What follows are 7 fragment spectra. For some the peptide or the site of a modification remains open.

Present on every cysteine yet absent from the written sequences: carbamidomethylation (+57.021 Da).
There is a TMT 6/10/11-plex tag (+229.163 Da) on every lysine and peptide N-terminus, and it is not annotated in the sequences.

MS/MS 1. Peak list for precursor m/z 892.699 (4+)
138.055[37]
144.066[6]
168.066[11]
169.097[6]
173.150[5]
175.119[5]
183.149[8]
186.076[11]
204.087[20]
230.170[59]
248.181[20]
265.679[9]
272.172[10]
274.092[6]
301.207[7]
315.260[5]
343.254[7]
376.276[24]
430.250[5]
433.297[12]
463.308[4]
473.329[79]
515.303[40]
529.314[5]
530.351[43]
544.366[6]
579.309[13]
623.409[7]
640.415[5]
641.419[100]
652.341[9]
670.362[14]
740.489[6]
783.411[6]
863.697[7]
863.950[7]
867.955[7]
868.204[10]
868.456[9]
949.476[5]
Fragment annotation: none
ID: unidentified

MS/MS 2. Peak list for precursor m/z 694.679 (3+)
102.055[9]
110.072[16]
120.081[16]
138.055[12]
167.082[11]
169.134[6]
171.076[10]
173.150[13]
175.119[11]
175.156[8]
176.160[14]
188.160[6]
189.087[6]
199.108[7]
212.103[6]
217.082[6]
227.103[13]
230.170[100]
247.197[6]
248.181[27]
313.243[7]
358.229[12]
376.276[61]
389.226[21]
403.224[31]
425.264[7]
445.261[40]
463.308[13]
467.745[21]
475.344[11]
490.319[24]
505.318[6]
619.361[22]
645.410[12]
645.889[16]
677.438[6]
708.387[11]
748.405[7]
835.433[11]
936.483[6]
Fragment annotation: none
ID: unassigned

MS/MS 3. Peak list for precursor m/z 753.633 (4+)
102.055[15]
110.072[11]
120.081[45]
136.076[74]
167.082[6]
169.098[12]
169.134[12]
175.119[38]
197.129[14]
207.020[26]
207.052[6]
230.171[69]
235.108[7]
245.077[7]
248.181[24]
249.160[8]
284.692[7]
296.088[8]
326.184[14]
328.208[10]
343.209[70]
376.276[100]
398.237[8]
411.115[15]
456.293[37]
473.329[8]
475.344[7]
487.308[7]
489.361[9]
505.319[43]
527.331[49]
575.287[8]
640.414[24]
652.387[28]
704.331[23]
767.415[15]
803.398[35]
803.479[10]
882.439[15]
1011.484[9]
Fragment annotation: none
ID: not identified

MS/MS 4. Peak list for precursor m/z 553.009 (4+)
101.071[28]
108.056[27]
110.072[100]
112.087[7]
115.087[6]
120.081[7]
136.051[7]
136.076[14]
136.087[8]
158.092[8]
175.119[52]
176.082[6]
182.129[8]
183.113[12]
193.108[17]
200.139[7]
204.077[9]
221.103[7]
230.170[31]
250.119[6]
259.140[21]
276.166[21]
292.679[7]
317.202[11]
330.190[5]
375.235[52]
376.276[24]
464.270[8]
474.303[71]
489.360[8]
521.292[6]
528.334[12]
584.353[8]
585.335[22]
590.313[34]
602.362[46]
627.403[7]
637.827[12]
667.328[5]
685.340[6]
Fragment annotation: y1 = 175.119, y2 = 276.166, y3 = 375.235, y4 = 474.303, y5 = 602.362, b1 = 317.202, b2 = 464.270, b3 = 521.292, y1-NH3 = 158.092, y2-NH3 = 259.140, y5-H2O = 584.353, y5-NH3 = 585.335, y5-H2O²⁺ = 292.679, b4-H3PO4 = 590.313, Imm-Q = 101.071, Imm-H = 110.072, Imm-R-NH3 = 112.087, Imm-F = 120.081, Imm-Y = 136.076, intact tag = 230.170
ID: SFGS(ph)PNRAYT(ph)HQVVTR (confidence 0.70); else SFGS(ph)PNRAY(ph)THQVVTR (confidence 0.25)

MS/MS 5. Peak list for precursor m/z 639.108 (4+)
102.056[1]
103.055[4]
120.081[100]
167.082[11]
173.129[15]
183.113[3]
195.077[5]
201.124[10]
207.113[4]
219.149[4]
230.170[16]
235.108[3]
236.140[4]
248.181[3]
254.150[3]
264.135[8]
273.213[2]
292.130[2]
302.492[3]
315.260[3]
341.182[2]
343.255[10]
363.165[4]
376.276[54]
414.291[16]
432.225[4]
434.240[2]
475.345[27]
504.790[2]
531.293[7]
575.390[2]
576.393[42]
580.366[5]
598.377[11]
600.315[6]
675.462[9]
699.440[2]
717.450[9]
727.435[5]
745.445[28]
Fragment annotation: none
ID: no peptide assigned

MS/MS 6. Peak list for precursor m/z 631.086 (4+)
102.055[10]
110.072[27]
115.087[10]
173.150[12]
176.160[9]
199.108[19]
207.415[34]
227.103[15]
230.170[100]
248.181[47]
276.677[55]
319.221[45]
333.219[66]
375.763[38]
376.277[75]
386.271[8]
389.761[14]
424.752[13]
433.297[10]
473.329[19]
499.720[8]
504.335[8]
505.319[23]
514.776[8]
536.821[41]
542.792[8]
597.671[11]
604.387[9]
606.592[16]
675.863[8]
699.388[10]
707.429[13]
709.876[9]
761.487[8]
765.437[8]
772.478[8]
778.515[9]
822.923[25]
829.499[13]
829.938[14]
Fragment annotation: y1 = 376.277, y2 = 505.319, y3 = 604.387, y5 = 772.478, y6 = 829.499, y8²⁺ = 536.821, y12²⁺ = 709.876, y14²⁺ = 822.923, b1 = 386.271, b3-H3PO4²⁺ = 276.677, b4-H3PO4²⁺ = 333.219, b5-H3PO4 = 778.515, b5-H3PO4²⁺ = 389.761, b7-H2O²⁺ = 542.792, b11-H3PO4²⁺ = 675.863, PE-CO internal = 199.108, PE internal = 227.103, Imm-E = 102.055, intact tag = 230.170
ID: RPS(ph)ILPEGSSDSRGPAVEK as its M+1 isotope (confidence 0.99)

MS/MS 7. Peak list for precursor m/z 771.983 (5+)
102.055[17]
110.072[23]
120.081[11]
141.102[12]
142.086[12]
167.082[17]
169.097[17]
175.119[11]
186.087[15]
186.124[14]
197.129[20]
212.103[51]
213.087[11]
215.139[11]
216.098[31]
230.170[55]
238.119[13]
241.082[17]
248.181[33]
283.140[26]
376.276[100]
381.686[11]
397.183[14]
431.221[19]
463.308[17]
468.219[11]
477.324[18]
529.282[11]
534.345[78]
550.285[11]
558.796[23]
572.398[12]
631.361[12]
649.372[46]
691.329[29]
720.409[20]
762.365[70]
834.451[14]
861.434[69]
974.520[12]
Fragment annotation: none
ID: no reliable match

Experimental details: Material from Homo sapiens was analysed. The study examines how estrogen signaling in breast cancer cells acts upstream and downstream of mTORC1 by comparing phosphoproteomes of cells treated with estrogen alone or with estrogen plus the mTOR inhibitor rapamycin. The samples were TMT-labelled and pooled, and each run holds all conditions mixed. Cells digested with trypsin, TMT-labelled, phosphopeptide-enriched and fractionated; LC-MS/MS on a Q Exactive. The mass spectrometer used for acquisition was Q Exactive.